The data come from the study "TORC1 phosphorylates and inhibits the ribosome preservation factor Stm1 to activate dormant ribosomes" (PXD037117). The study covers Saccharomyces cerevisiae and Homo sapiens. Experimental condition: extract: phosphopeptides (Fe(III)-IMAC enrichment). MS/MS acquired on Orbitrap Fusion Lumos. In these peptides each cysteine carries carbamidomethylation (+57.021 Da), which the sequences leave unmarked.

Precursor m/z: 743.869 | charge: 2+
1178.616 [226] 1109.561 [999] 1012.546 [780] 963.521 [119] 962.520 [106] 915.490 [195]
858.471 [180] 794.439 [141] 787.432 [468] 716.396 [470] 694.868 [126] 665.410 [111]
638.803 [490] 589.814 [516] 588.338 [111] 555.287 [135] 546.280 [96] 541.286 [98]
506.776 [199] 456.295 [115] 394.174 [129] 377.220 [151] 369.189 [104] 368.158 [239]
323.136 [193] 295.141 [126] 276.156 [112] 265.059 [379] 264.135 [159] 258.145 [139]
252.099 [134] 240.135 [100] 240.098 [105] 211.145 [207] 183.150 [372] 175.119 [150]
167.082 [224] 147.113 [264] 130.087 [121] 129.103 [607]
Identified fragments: {"147.11": "y1+ +K", "276.16": "y2+ +E", "588.34": "y5+ +QAL", "716.40": "y7+ +GA", "787.43": "y8+ +A", "858.47": "y9+ +A", "915.49": "y10+ +G", "1012.55": "y11+ +P", "506.78": "y11++", "638.80": "y13++ +PS[Phospho]", "211.15": "b2+ +PL", "129.10": "y1-H2O+", "130.09": "y1-NH3+", "258.15": "y2-H2O+", "541.29": "y12-H3PO4++", "1178.62": "y13-H3PO4+", "589.81": "y13-H3PO4++", "377.22": "b4-H3PO4+", "183.15": "a2+", "265.06": "internal-PS[Phospho]"}
Top hit: PLPS[Phospho]PGAAGAQALEK
Probability correct: 99%
Formula: C62H104N17O23P
Residues whose order the peaks leave open: P1-L2, P3-S4, G9-A10, Q11-L13